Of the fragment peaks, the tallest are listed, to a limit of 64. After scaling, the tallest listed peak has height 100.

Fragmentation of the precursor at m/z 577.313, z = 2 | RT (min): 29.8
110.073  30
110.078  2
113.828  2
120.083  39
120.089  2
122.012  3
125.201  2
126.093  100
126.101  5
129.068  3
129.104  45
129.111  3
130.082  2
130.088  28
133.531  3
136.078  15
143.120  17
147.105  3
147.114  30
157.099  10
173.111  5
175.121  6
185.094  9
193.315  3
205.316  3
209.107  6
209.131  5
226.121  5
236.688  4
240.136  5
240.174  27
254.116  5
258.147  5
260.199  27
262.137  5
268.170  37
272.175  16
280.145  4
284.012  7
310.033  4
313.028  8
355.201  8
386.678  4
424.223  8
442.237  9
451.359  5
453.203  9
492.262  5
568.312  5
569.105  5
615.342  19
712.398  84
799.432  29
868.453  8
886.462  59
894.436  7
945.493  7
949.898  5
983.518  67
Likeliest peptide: [Acetyl]-KPSSPPEELK
Chance of being right: 80%
Competing matches: K[Acetyl]PSSPPEELK 20%
Organism: Homo sapiens; Neutral mass: 1152.611 Da
Marked peaks (first sequence):
y6: 712.398
y9: 983.518
y8: 886.462
y1-H2O: 129.104
b2: 268.170
y1: 147.114
y7: 799.432
y1-NH3: 130.088
a2: 240.174
y2: 260.199
y5: 615.342
a1: 143.120
internal-PS-CO: 157.099
internal-PS: 185.094
internal-PPEE: 453.203
b4: 442.237
y8-H2O: 868.453
b3: 355.201
b4-H2O: 424.223
b8: 894.436
precursor-H2O^2: 568.312
y9^2: 492.262

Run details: Species: Homo sapiens. Protein digestion was performed with trypsin. Fragment ions were generated by HCD.